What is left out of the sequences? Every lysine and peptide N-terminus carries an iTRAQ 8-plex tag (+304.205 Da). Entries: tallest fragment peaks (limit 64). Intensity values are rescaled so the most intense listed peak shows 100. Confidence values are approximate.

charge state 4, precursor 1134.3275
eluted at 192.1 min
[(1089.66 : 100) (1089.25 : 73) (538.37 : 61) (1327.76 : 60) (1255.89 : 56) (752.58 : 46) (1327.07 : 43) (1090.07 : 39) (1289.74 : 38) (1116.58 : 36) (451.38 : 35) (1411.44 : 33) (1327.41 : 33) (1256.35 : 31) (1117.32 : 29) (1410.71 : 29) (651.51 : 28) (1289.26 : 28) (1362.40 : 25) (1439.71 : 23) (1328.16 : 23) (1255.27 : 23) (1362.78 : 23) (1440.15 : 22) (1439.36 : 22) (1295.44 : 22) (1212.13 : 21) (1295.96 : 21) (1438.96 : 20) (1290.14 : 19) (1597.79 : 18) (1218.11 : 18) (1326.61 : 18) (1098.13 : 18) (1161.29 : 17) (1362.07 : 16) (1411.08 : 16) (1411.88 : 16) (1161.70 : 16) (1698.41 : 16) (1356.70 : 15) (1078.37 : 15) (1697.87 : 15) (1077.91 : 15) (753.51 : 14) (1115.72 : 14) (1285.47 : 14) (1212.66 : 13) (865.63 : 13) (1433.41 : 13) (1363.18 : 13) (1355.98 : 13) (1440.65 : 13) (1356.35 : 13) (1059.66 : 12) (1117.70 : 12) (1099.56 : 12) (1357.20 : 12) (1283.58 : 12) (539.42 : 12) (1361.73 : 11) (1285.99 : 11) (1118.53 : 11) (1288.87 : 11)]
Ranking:
* VDNALQSGN[Deamidated]SQESVTEQ[Deamidated]DSKDSTYSLSSTLTLSK - outside chance
* VDNALQSGNSQ[Deamidated]ESVTEQ[Deamidated]DSKDSTYSLSSTLTLSK - outside chance
* VDN[Deamidated]ALQSGN[Deamidated]SQESVTEQDSKDSTYSLSSTLTLSK - outside chance
* VDN[Deamidated]ALQSGNSQESVTEQ[Deamidated]DSKDSTYSLSSTLTLSK - outside chance
Peak assignments (top candidate):
451.38,y(1)+
538.37,y(2)+
651.51,y(3)+
752.58,y(4)+
865.63,y(5)+
1285.99,y(18)++
1089.66,b(8)+
1597.79,b(24)++
1697.87,b(26)++
1355.98,b(20)-H2O++
539.42,y(2)+ 13C
753.51,y(4)+ 13C

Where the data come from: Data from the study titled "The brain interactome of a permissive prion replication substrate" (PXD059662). Source organism: Mus musculus. Sample conditions: material: brain; treatment: in vivo formaldehyde crosslinking (transcardiac perfusion); extract: anti-PrP immunoprecipitation eluate (HuM-D18 Fab), tryptic peptides. Protein digestion was performed with trypsin. The instrument in this experiment was Orbitrap Fusion; ions were fragmented by CID. Low-resolution MS/MS; allow 0.5 m/z on fragment masses.